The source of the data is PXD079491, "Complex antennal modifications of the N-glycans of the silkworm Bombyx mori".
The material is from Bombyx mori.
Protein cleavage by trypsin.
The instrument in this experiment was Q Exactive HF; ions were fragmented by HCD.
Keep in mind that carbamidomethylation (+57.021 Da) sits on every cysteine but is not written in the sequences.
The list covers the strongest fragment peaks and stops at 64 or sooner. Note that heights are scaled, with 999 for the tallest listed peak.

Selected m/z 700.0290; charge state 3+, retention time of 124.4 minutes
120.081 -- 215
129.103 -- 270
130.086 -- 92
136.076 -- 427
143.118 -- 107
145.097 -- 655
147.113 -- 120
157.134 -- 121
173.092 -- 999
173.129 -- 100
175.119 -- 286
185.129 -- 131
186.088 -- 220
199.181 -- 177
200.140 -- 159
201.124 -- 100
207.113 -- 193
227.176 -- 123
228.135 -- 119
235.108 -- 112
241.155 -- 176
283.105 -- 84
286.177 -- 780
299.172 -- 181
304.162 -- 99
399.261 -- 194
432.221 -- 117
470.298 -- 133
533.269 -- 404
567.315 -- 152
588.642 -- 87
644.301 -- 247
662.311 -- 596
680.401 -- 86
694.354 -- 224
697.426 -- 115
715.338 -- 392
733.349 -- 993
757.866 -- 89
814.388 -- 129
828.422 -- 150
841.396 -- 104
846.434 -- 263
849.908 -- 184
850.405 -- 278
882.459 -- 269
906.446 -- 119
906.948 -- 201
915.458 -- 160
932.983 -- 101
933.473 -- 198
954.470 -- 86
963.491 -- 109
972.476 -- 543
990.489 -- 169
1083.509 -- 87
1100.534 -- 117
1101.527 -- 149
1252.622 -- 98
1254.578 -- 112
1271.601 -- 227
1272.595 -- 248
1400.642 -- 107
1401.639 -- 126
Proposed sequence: TALLANLEGN[-17.0265]QGSLAETQER
How sure: 40%
Could also be: TALLANLEGNQ[-17.0265]GSLAETQER (prob. 30%)
The fragments leave the site open.
Measured neutral mass: 2097.065 Da
Explained peaks (best match):
  175.119 y1
  304.162 y2
  432.221 y3
  533.269 y4
  662.311 y5
  733.349 y6
  846.434 y7
  933.473 y8
  990.489 y9
  1272.595 y12
  1401.639 y13
  757.866 y14(2+)
  850.405 y16(2+)
  906.948 y17(2+)
  963.491 y18(2+)
  173.092 b2
  286.177 b3
  399.261 b4
  470.298 b5
  697.426 b7
  1252.622 b13
  644.301 y5-18
  715.338 y6-18
  828.422 y7-18
  915.458 y8-18
  972.476 y9-18
  1100.534 y10-18
  1101.527 y10-17
  1254.578 y12-18
  841.396 y16-18(2+)
  567.315 b6-17
  680.401 b7-17
  145.097 a2
  157.134 int AL-28
  173.129 int SL-28
  185.129 int AL
  186.088 int AN
  199.181 int LL-28
  200.140 int NL-28
  201.124 int SL
  227.176 int LL
  228.135 int NL
  283.105 int GN[-17.0265]Q
  299.172 int LAN